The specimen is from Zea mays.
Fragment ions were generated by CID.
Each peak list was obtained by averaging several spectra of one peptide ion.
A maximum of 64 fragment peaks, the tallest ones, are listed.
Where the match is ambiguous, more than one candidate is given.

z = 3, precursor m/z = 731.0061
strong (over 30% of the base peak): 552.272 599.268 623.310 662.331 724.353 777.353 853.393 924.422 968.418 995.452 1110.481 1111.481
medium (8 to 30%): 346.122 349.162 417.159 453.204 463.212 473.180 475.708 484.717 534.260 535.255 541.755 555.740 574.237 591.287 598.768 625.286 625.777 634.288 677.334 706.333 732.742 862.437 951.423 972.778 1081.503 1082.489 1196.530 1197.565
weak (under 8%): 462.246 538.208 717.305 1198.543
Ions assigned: 924.422: y(8), 777.353: y(7), 968.418: b(9), 623.310: b(6), 662.331: y(6), 1111.481: y(10) M+1, 1110.481: y(10), 552.272: b(5), 995.452: y(9), 724.353: b(7), 853.393: b(8), 484.717: b(9)++, 1196.530: b(11), 453.204: b(4), 598.768: b(11)++, 591.287: y(5), 534.260: b(5)-H2O, 417.159: internal ATED, 706.333: b(7)-H2O, 634.288: b(12)++, 475.708: b(9)-H2O++, 346.122: internal TED, 535.255: b(5)-H2O M+1, 349.162: y(3), 1082.489: b(10) M+1, 625.286: b(12)-H2O++, 473.180: internal EDLD, 1081.503: b(10), 555.740: y(10)++, 625.777: b(12)-H2O++ M+1, 462.246: y(4)
Peptide matches:
- DHVTVATEDLDAFDAELSDK, probability 99%
Modified residues: none
Chemical formula: C93H143N23O38
Calculated mass: 2189.9964 Da
Intensity explained: 84%
Backbone bonds with an ion: 14 of 19
Stretches of unproven order: D1-T4, S18-K20